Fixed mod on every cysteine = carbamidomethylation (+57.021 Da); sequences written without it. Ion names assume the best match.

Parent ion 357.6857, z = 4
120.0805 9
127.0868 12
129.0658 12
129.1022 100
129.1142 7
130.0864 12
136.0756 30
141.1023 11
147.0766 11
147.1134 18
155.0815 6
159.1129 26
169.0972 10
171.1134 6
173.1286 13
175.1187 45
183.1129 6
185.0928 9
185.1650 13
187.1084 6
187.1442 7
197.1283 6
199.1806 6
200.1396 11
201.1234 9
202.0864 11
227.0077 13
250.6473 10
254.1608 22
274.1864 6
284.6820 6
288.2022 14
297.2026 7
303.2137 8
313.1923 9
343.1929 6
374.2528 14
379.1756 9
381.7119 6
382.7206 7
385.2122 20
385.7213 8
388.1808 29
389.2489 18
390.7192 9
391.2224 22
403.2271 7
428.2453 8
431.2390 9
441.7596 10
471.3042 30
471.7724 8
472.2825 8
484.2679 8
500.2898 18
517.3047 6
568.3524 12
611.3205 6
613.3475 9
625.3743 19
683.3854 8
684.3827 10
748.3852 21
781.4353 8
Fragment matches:
- 175.1187: y1
- 303.2137: y2
- 374.2528: y3
- 471.3042: y4
- 568.3524: y5
- 284.6820: y5(2+)
- 625.3743: y6
- 313.1923: y6(2+)
- 254.1608: b2
- 129.1142: a1
- 136.0756: immonium Y
Likeliest peptide: RPMDGT(-h2o)YGPPAKR
Certainty: 55%
Runners-up: RPMD(-h2o)GTYGPPAKR 25%
Observed mass: 1426.714 Da

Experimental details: Sampled organism(s): Homo sapiens. The sample was digested using trypsin. Instrument used: Orbitrap Exploris 480. Fragmentation used: HCD.